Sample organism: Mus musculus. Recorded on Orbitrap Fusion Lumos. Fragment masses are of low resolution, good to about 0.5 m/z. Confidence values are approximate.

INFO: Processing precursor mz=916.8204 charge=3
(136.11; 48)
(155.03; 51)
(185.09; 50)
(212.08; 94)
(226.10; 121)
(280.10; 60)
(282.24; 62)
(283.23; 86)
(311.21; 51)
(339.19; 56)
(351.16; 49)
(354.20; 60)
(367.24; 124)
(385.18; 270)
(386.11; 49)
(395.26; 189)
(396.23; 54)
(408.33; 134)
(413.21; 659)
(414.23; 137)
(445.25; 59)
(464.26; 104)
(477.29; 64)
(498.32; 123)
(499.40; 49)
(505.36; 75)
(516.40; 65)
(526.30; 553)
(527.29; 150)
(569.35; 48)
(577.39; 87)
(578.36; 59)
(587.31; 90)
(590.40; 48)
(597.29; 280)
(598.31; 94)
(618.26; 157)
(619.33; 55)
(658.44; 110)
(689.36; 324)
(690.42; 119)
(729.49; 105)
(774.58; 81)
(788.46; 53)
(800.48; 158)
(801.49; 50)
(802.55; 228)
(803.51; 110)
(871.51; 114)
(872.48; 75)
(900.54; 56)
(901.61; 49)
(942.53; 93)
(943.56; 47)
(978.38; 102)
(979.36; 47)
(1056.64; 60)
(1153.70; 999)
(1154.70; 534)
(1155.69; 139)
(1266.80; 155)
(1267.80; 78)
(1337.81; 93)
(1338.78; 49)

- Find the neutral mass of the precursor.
  2747.439 Da [(m/z − 1.00728) × 3].

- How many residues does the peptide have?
  The peptide is 30 residues long.

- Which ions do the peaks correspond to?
  185.09 = a2, 282.24 = b3-H2O, 395.26 = b4-H2O, 396.23 = b4-H2O iso1, 413.21 = b4, 414.23 = b4 iso1, 445.25 = y5, 498.32 = y6-H2O or a5, 516.40 = y6, 526.30 = b5, 527.29 = b5 iso1, 577.39 = y14(2+), 587.31 = y7, 597.29 = b6, 598.31 = b6 iso1, 658.44 = y8, 729.49 = y9, 774.58 = y18(2+), 800.48 = y10, 801.49 = y10 iso1, 871.51 = y11, 872.48 = y11 iso1, 942.53 = y12, 943.56 = y12 iso1, 978.38 = y22(2+) or y23-H3PO4(2+), 1056.64 = y13, 1153.70 = y14, 1154.70 = y14 iso1, 1266.80 = y15, 1267.80 = y15 iso1, 1337.81 = y16, 1338.78 = y16 iso1

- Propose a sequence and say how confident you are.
  (-h2o)-ETSLLAVPGALS(ph)PLAIPNAAAAAAAAAAGR, 99%

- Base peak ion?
  Ion y14 is the peak at m/z 1153.70: the last 14 residues (PNAAAAAAAAAAGR), charge 1+.